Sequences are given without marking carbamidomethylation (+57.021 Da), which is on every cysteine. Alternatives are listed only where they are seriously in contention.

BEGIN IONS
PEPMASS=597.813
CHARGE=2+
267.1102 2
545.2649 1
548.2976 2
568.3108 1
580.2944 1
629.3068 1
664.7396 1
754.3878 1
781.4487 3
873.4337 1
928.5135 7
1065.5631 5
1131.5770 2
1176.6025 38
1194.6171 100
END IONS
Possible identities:
* EHFKYVGTK[hydroxyisobutyryl], 0.20
* EHFK[hydroxyisobutyryl]YVGTK, 0.20
* something unlisted, 0.60
Observed mass: 1193.611 Da
Fragment annotation under the best match:
1194.6171  precursor
928.5135  y7
1065.5631  y8
781.4487  y6
267.1102  b2

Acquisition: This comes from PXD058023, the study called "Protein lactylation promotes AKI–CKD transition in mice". Sample: Mus musculus. Sample details: material: kidney. The proteins were cleaved with trypsin. For these measurements the instrument was timsTOF Pro. Note that fragments of known charge are reported as if singly charged.